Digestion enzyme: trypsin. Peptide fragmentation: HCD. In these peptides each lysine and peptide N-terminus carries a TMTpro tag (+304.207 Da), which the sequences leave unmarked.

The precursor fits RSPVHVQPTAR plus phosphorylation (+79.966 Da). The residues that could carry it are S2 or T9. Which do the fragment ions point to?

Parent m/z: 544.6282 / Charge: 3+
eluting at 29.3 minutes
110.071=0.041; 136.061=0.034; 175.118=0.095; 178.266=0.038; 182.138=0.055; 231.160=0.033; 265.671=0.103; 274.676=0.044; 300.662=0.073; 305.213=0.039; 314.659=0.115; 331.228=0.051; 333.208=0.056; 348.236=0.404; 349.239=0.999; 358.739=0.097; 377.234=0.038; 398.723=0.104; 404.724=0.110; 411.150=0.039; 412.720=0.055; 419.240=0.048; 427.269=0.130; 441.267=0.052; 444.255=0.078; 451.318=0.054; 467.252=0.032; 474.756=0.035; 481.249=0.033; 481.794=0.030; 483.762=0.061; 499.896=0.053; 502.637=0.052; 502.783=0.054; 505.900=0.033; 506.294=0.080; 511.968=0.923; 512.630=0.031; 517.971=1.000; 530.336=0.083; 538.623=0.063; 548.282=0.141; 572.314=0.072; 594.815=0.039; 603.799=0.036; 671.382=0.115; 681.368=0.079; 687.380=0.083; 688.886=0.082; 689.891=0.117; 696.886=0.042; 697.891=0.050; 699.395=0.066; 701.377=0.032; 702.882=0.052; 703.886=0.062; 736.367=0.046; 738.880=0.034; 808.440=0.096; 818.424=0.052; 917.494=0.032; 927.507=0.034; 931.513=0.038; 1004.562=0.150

A fit to b2++ at 314.659, y6+ at 671.382 and y9+ at 1004.562 is obtained with S2 and not with T9. The modification is assigned to S2: RS[+79.9663]PVHVQPTAR.

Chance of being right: 0.99
Ions assigned: 175.118 y1+, 444.255 y4+, 572.314 y5+, 671.382 y6+, 808.440 y7+, 404.724 y7++, 1004.562 y9+, 502.783 y9++, 231.160 b1++, 314.659 b2++, 412.720 b4++, 481.249 b5++, 594.815 b7++, 530.336 b2-H3PO4+, 265.671 b2-H3PO4++, 481.794 b6-H3PO4++, 511.968 prec-H3PO4+++, 538.623 prec-H2O+++, 110.071 immonium H, 305.213 tag ion